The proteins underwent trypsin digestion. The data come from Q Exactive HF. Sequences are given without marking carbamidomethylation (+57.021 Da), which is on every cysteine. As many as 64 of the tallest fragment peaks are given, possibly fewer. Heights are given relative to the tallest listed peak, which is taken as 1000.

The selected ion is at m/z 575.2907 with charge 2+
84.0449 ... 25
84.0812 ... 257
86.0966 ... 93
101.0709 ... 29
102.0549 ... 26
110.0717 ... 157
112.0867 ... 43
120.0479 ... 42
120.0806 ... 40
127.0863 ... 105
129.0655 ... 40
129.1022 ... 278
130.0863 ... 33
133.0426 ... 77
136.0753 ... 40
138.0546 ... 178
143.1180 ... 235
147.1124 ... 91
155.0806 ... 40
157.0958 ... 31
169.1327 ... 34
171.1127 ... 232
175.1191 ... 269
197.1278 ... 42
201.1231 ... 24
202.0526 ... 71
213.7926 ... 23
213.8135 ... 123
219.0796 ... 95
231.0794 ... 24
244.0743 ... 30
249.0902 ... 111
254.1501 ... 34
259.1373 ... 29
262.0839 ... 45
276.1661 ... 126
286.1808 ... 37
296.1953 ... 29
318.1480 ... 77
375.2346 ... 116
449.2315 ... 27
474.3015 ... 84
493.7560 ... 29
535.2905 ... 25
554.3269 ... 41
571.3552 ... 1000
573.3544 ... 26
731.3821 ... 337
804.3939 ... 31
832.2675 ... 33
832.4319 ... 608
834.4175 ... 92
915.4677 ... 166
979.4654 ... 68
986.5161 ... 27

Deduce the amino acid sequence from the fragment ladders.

The uncharged mass of the precursor at m/z 575.2907 (2+) is 1148.567 Da.

In the y series, reading runs from the C-terminus and begins at water plus a proton (19.018):
y1 175.1191: +156.1013 = R
y2 276.1661: +101.0470 = T
y3 375.2346: +99.0685 = V
y4 474.3015: +99.0669 = V
y5 571.3552: +97.0537 = P
y6 731.3821: +160.0269 = C(+57.02)
y7 832.4319: +101.0498 = T
y8 979.4654: +147.0335 = M(+15.99)
Last y -> MH+ (whole peptide): 170.11 = a gap that fits A + V, or G + L/I (order open)

b series | from N-terminus | start H+ (1.007):
b2 171.1127: +170.1054 = a gap that fits A + V, or G + L/I (order open)
b3 318.1480: +147.0353 = M(+15.99)

Sequence with mass gaps: {170.1054}M(+15.99)TCPVVTR.

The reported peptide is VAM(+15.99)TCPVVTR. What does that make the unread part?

The gap of 170.1054 is VA, calculated 170.106.
Total: 1148.568 Da calculated, 1148.567 Da from the precursor.

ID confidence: secure, 99%
Peak identities:
y5: 571.3552
y7: 832.4319
y6: 731.3821
y1: 175.1191
a2: 143.1180
b2: 171.1127
y8-64: 915.4677
y2: 276.1661
y3: 375.2346
int M(+15.99)T: 249.0902
int AM(+15.99): 219.0796
y4: 474.3015
imm. C(cam): 133.0426
b3: 318.1480
y8: 979.4654
int TC: 262.0839
imm. R-17: 112.0867
int PV: 197.1278
y5-17: 554.3269
y5^2: 286.1808
int PV-28: 169.1327
b3-64: 254.1501
int TC-18: 244.0743
y2-17: 259.1373
int PVV: 296.1953
int M(+15.99)T-18: 231.0794
int VT: 201.1231